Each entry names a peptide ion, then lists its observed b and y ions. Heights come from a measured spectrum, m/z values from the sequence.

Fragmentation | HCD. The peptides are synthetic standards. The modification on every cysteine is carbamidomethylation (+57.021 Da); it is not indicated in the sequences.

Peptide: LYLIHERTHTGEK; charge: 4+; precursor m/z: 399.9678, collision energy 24
147.113 | 20 [y1]
277.155 | 23 [b2]
333.177 | 6 [y3]
365.516 | 24 [y9+++]
390.239 | 3 [b3]
403.211 | 18 [y10+++]
414.720 | 6 [y7++]
440.905 | 83 [y11+++]
441.239 | 45 [b11+++]
479.241 | 11 [y8++]
495.260 | 100 [y12+++]
547.771 | 70 [y9++]
604.313 | 72 [y10++]
660.855 | 16 [y11++]
661.354 | 9 [b11++]
957.475 | 2 [y8]

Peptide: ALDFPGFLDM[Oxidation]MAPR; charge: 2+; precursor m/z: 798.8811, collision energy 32
175.119 | 8 [y1]
185.128 | 32 [b2]
272.172 | 21 [y2]
300.155 | 100 [b3]
343.209 | 8 [y3]
447.224 | 6 [b4]
474.249 | 4 [y4]
498.736 | 3 [y8++]
544.277 | 8 [b5]
575.773 | 70 [y10++]
621.285 | 13 [y5]
649.307 | 11 [y11++]
736.312 | 17 [y6]
849.396 | 17 [y7]
996.464 | 8 [y8]
1053.486 | 26 [y9]
1150.538 | 74 [y10]
1297.607 | 4 [y11]
1412.634 | 6 [y12]

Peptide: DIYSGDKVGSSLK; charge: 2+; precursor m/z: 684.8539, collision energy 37
147.113 | 88 [y1]
229.118 | 94 [b2]
260.197 | 19 [y2]
347.229 | 10 [y3]
392.182 | 25 [b3]
434.261 | 12 [y4]
445.751 | 9 [y9++]
489.267 | 47 [y10++]
491.282 | 81 [y5]
570.798 | 53 [y11++]
590.351 | 52 [y6]
718.446 | 37 [y7]
890.494 | 55 [y9]
977.526 | 100 [y10]
1140.589 | 66 [y11]

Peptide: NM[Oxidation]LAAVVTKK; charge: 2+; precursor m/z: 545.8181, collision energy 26
147.113 | 12 [y1]
262.086 | 98 [b2]
275.208 | 5 [y2]
358.737 | 1 [y7++]
375.170 | 33 [b3]
376.255 | 13 [y3]
415.279 | 4 [y8++]
446.207 | 10 [b4]
475.324 | 14 [y4]
488.797 | 22 [y9++]
517.244 | 8 [b5]
574.392 | 15 [y5]
616.312 | 7 [b6]
645.429 | 44 [y6]
715.381 | 5 [b7]
716.466 | 80 [y7]
816.428 | 3 [b8]
829.551 | 100 [y8]
944.523 | 1 [b9]

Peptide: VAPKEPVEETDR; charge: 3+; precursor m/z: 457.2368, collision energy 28
171.113 | 30 [b2]
175.119 | 6 [y1]
196.100 | 1 [y3++]
260.622 | 1 [y4++]
290.146 | 3 [y2]
311.682 | 4 [b6++]
325.143 | 1 [y5++]
361.216 | 1 [b7++]
374.677 | 1 [y6++]
391.194 | 10 [y3]
423.204 | 2 [y7++]
487.725 | 1 [y8++]
520.236 | 15 [y4]
525.303 | 2 [b5]
551.772 | 9 [y9++]
598.296 | 1 [b11++]
600.299 | 100 [y10++]
622.356 | 6 [b6]
635.817 | 14 [y11++]
649.279 | 27 [y5]
721.424 | 2 [b7]
748.347 | 1 [y6]
845.400 | 27 [y7]
850.467 | 1 [b8]
974.443 | 13 [y8]
1102.537 | 1 [y9]

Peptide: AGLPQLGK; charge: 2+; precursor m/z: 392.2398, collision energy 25
129.066 | 3 [b2]
147.113 | 4 [y1]
204.134 | 3 [y2]
242.150 | 10 [b3]
271.668 | 21 [y5++]
317.218 | 8 [y3]
328.211 | 11 [y6++]
339.203 | 5 [b4]
445.277 | 3 [y4]
542.330 | 100 [y5]
655.414 | 7 [y6]
712.435 | 10 [y7]

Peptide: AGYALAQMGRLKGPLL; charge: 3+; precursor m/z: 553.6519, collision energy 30
129.066 | 8 [b2]
132.102 | 10 [y1]
245.186 | 3 [y2]
292.129 | 42 [b3]
342.239 | 7 [y3]
363.166 | 15 [b4]
399.260 | 13 [y4]
427.285 | 2 [y8++]
476.250 | 3 [b5]
492.805 | 5 [y9++]
527.355 | 3 [y5]
547.287 | 1 [b6]
556.834 | 19 [y10++]
592.353 | 82 [y11++]
648.895 | 95 [y12++]
659.358 | 1 [b13++]
684.413 | 100 [y13++]
707.885 | 1 [b14++]
764.427 | 1 [b15++]
765.945 | 16 [y14++]
794.456 | 21 [y15++]
853.562 | 11 [y8]
984.602 | 7 [y9]
1112.661 | 4 [y10]
1183.698 | 5 [y11]

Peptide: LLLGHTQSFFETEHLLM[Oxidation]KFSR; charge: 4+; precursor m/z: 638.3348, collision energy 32
175.119 | 42 [y1]
227.175 | 93 [b2]
262.151 | 10 [y2]
409.219 | 30 [y3]
524.292 | 35 [y8++]
537.314 | 21 [y4]
585.302 | 7 [b15+++]
588.813 | 9 [y9++]
639.337 | 47 [y10++]
684.350 | 20 [y5]
703.858 | 38 [y11++]
718.686 | 46 [y17+++]
737.693 | 34 [y18+++]
763.729 | 9 [b19+++]
775.388 | 100 [y19+++]
777.393 | 57 [y12++]
792.740 | 9 [b20+++]
797.434 | 32 [y6]
813.083 | 39 [y20+++]
820.907 | 22 [b14++]
850.478 | 27 [b8]
877.449 | 7 [b15++]
894.443 | 38 [y14++]
910.518 | 25 [y7]
997.547 | 11 [b9]
1008.996 | 32 [y16++]
1047.577 | 15 [y8]
1077.526 | 9 [y17++]
1162.578 | 8 [y19++]

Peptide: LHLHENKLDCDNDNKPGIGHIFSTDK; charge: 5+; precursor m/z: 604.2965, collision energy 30
147.113 | 17 [y1]
251.150 | 72 [b2]
262.140 | 8 [y2]
355.690 | 1 [y6++]
363.187 | 7 [y3]
364.234 | 21 [b3]
372.693 | 2 [b6++]
391.208 | 15 [y11+++]
424.219 | 6 [y7++]
433.907 | 1 [y12+++]
436.741 | 10 [b7++]
450.219 | 19 [y4]
452.730 | 6 [y8++]
471.921 | 10 [y13+++]
493.283 | 4 [b8++]
501.293 | 4 [b4]
509.272 | 1 [y9++]
510.263 | 2 [y14+++]
537.783 | 10 [y10++]
548.278 | 5 [y15+++]
550.796 | 6 [b9++]
586.309 | 100 [y11++]
597.288 | 52 [y5]
630.336 | 6 [b5]
639.964 | 5 [y17+++]
650.356 | 4 [y12++]
678.306 | 10 [y18+++]
688.325 | 17 [b11++]
707.378 | 7 [y13++]
710.372 | 22 [y6]
716.000 | 4 [y19+++]
724.348 | 6 [b19+++]
744.379 | 6 [b6]
745.346 | 7 [b12++]
758.699 | 3 [y20+++]
770.034 | 14 [b20+++]
802.860 | 19 [b13++]
821.913 | 2 [y15++]
847.431 | 5 [y7]
859.881 | 9 [b14++]
872.474 | 3 [b7]
879.426 | 4 [y16++]
904.452 | 13 [y8]
959.442 | 4 [y17++]
1016.955 | 2 [y18++]
1074.558 | 5 [y10]
1171.611 | 7 [y11]

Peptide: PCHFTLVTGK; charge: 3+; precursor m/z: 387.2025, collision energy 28
147.113 | 23 [y1]
153.095 | 1 [y3++]
198.078 | 9 [b3++]
202.629 | 4 [y4++]
204.134 | 44 [y2]
258.091 | 7 [b2]
259.171 | 3 [y5++]
271.613 | 12 [b4++]
305.182 | 100 [y3]
309.695 | 1 [y6++]
322.136 | 50 [b5++]
378.679 | 16 [b6++]
383.229 | 2 [y7++]
395.150 | 65 [b3]
404.250 | 69 [y4]
428.213 | 3 [b7++]
451.758 | 4 [y8++]
478.737 | 2 [b8++]
507.247 | 2 [b9++]
517.334 | 48 [y5]
531.774 | 17 [y9++]
542.218 | 14 [b4]
618.382 | 23 [y6]
643.266 | 22 [b5]
756.350 | 15 [b6]
765.451 | 6 [y7]
855.418 | 2 [b7]

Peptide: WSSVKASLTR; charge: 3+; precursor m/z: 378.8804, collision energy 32
175.119 | 23 [y1]
195.129 | 1 [y3++]
238.645 | 1 [y4++]
274.119 | 1 [b2]
274.164 | 1 [y5++]
276.167 | 19 [y2]
338.211 | 20 [y6++]
361.151 | 1 [b3]
387.745 | 5 [y7++]
389.251 | 18 [y3]
431.261 | 16 [y8++]
460.219 | 1 [b4]
474.777 | 16 [y9++]
476.283 | 62 [y4]
547.320 | 100 [y5]
675.415 | 39 [y6]
774.483 | 5 [y7]
859.467 | 1 [b8]
861.515 | 1 [y8]

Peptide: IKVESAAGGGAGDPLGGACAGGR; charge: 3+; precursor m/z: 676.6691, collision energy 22
175.119 | 1 [y1]
232.140 | 1 [y2]
242.186 | 3 [b2]
260.618 | 2 [y5++]
289.162 | 4 [y3]
296.137 | 1 [y6++]
324.648 | 2 [y7++]
341.255 | 1 [b3]
353.158 | 5 [y8++]
360.199 | 4 [y4]
407.227 | 1 [b9++]
409.701 | 1 [y9++]
435.738 | 1 [b10++]
458.227 | 100 [y10++]
470.297 | 3 [b4]
471.256 | 3 [b11++]
499.767 | 1 [b12++]
515.740 | 5 [y11++]
520.230 | 9 [y5]
544.251 | 4 [y12++]
557.280 | 30 [b13++]
579.770 | 1 [y13++]
591.267 | 5 [y6]
605.807 | 10 [b14++]
608.280 | 2 [y14++]
628.366 | 2 [b6]
636.791 | 2 [y15++]
648.288 | 12 [y7]
662.349 | 12 [b15++]
665.302 | 4 [y16++]
690.859 | 6 [b16++]
699.404 | 4 [b7]
700.820 | 2 [y17++]
705.310 | 52 [y8]
719.370 | 2 [b17++]
736.339 | 1 [y18++]
754.889 | 2 [b18++]
756.425 | 1 [b8]
779.855 | 1 [y19++]
813.446 | 2 [b9]
818.394 | 6 [y9]
834.904 | 1 [b19++]
844.376 | 1 [y20++]
870.468 | 3 [b10]
893.910 | 1 [y21++]
898.933 | 1 [b21++]
915.447 | 20 [y10]
941.505 | 3 [b11]
998.527 | 2 [b12]
1030.474 | 1 [y11]
1087.495 | 2 [y12]
1113.553 | 26 [b13]
1210.606 | 1 [b14]
1323.690 | 1 [b15]
1380.712 | 1 [b16]
1508.770 | 1 [b18]

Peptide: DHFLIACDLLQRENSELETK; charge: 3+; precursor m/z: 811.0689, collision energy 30
147.113 | 8 [y1]
248.160 | 30 [y2]
253.093 | 100 [b2]
377.203 | 6 [y3]
400.162 | 67 [b3]
490.287 | 8 [y4]
513.246 | 32 [b4]
553.278 | 1 [y9++]
617.307 | 2 [y10++]
619.330 | 2 [y5]
626.330 | 15 [b5]
673.849 | 2 [y11++]
697.367 | 5 [b6]
706.362 | 2 [y6]
730.391 | 16 [y12++]
787.905 | 3 [y13++]
806.401 | 2 [b13++]
820.405 | 3 [y7]
857.397 | 2 [b7]
863.422 | 1 [b14++]
867.920 | 14 [y14++]
903.439 | 51 [y15++]
906.939 | 1 [b15++]
949.447 | 2 [y8]
959.981 | 54 [y16++]
971.460 | 6 [b16++]
1016.523 | 54 [y17++]
1028.002 | 3 [b17++]
1085.508 | 2 [b9]
1090.057 | 67 [y18++]
1092.523 | 5 [b18++]
1105.548 | 1 [y9]
1198.593 | 1 [b10]
1233.607 | 1 [y10]
1346.691 | 2 [y11]
1459.775 | 1 [y12]

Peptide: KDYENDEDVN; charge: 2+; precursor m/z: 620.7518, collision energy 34
133.061 | 100 [y1]
232.129 | 10 [y2]
244.129 | 5 [b2]
383.156 | 1 [b6++]
407.193 | 7 [b3]
447.677 | 1 [b7++]
536.235 | 10 [b4]
650.278 | 5 [b5]
765.305 | 16 [b6]
894.348 | 7 [b7]
1009.375 | 76 [b8]
1108.443 | 14 [b9]